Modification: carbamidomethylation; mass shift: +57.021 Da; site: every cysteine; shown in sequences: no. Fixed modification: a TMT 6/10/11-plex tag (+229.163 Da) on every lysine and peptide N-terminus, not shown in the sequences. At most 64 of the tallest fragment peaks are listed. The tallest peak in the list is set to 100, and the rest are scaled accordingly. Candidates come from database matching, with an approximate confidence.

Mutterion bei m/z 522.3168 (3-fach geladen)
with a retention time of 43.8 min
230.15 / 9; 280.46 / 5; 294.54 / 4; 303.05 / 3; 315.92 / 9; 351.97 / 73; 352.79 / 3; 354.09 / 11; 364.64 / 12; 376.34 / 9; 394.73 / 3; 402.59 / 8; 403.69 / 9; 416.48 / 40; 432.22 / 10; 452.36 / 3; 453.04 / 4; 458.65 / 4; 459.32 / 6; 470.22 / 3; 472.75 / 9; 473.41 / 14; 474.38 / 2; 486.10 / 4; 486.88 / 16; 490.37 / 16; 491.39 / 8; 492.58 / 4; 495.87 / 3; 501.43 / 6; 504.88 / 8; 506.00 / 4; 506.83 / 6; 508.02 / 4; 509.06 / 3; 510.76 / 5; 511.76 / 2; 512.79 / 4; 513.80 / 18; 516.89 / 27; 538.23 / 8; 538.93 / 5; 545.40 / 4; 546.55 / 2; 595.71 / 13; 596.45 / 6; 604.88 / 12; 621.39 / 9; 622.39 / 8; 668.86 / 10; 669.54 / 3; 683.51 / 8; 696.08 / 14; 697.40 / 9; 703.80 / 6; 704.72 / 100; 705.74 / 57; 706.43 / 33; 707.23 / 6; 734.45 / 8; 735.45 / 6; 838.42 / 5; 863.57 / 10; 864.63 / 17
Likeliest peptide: KDELMNK (prob. 99%)
Modifications: only the fixed ones
Calculated mass: 1563.9263 Da
Cleavages seen: 5 of 6
Source protein: Zinc finger protein 507 (ZNF507, Q8TCN5)
Organism: Homo sapiens
Measured neutral mass: 1563.929 Da
Order not fixed by the main ion series: K1-D2
Identified fragments:
230.15 / 9 "unknown"; 280.46 / 5 "unknown"; 294.54 / 4 "unknown"; 303.05 / 3 "unknown"; 315.92 / 9 "unknown"; 351.97 / 73 "b2^2+"; 352.79 / 3 "unknown"; 354.09 / 11 "unknown"; 364.64 / 12 "unknown"; 376.34 / 9 "y1"; 394.73 / 3 "unknown"; 402.59 / 8 "unknown"; 403.69 / 9 "unknown"; 416.48 / 40 "b3^2+"; 432.22 / 10 "y5^2+"; 452.36 / 3 "unknown"; 453.04 / 4 "unknown"; 458.65 / 4 "unknown"; 459.32 / 6 "unknown"; 470.22 / 3 "unknown"; 472.75 / 9 "b4^2+"; 473.41 / 14 "unknown"; 474.38 / 2 "unknown"; 486.10 / 4 "unknown"; 486.88 / 16 "unknown"; 490.37 / 16 "y2"; 491.39 / 8 "unknown"; 492.58 / 4 "unknown"; 495.87 / 3 "unknown"; 501.43 / 6 "unknown"; 504.88 / 8 "unknown"; 506.00 / 4 "unknown"; 506.83 / 6 "unknown"; 508.02 / 4 "unknown"; 509.06 / 3 "unknown"; 510.76 / 5 "unknown"; 511.76 / 2 "unknown"; 512.79 / 4 "unknown"; 513.80 / 18 "unknown"; 516.89 / 27 "unknown"; 538.23 / 8 "unknown"; 538.93 / 5 "unknown"; 545.40 / 4 "unknown"; 546.55 / 2 "unknown"; 595.71 / 13 "b6^2+"; 596.45 / 6 "unknown"; 604.88 / 12 "unknown"; 621.39 / 9 "y3"; 622.39 / 8 "unknown"; 668.86 / 10 "unknown"; 669.54 / 3 "unknown"; 683.51 / 8 "unknown"; 696.08 / 14 "unknown"; 697.40 / 9 "unknown"; 703.80 / 6 "unknown"; 704.72 / 100 "unknown"; 705.74 / 57 "unknown"; 706.43 / 33 "unknown"; 707.23 / 6 "unknown"; 734.45 / 8 "y4"; 735.45 / 6 "unknown"; 838.42 / 5 "unknown"; 863.57 / 10 "y5"; 864.63 / 17 "unknown"

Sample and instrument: Species of origin: Homo sapiens. Conditions of this sample: run type: fraction series; strain: Jurkat; material: cells; health: T-cell acute lymphoblastic leukemia cell line; time: 4 hours; tmt channels: vehicle (DMSO) x3, ALV1 1 µM, ALV2 1 µM; fraction: 17. Proteins were proteolysed with trypsin. Acquisition: CID on Orbitrap Fusion Lumos. Fragment tolerance: 0.5 m/z.